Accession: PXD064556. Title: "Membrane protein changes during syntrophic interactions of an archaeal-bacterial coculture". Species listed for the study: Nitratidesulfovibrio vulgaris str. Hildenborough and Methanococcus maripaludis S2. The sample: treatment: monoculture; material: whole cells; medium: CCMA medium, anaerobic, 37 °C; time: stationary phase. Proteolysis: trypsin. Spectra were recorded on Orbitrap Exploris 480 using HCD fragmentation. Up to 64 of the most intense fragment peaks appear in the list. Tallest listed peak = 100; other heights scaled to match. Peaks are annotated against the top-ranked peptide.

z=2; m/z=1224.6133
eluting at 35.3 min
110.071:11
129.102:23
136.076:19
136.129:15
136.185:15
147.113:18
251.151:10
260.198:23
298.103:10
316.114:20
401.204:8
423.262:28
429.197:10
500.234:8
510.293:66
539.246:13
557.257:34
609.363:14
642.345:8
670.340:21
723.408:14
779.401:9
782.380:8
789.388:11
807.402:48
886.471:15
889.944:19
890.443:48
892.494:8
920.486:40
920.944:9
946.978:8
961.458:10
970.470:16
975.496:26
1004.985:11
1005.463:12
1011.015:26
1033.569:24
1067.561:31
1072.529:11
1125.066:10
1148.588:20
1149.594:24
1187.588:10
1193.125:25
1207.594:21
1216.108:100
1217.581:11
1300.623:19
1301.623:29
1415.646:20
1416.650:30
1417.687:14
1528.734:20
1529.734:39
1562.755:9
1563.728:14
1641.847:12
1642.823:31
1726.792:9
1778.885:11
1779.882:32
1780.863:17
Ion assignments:
147.113	y(1)
260.198	y(2)
423.262	y(3)
510.293	y(4)
609.363	y(5)
723.408	y(6)
886.471	y(7)
1072.529	y(9)
1300.623	y(11)
1415.646	y(12)
1528.734	y(13)
1778.885	y(15)
889.944	y(15)++
316.114	b(3)
429.197	b(4)
500.234	b(5)
557.257	b(6)
670.340	b(7)
807.402	b(8)
920.486	b(9)
1033.569	b(10)
1148.588	b(11)
1562.755	b(15)
129.102	y(1)-H2O
298.103	b(3)-H2O
539.246	b(6)-H2O
789.388	b(8)-H2O
961.458	b(18)-NH3++
401.204	a(4)
642.345	a(7)
779.401	a(8)
892.494	a(9)
1216.108	p-NH3++
251.151	int. IH
110.071	immonium H
136.076	immonium Y
1149.594	b(11) isotope
1301.623	y(11) isotope
1416.650	y(12) isotope
Peptide candidates: {"EADIAGIHLLDNNGEYNVSYLK": "99%"}
PTMs: none | Formula: C108H166N28O37 | Monoisotopic mass: 2447.1969 Da | Error: +6.2 ppm | Protein's organism: Methanococcus maripaludis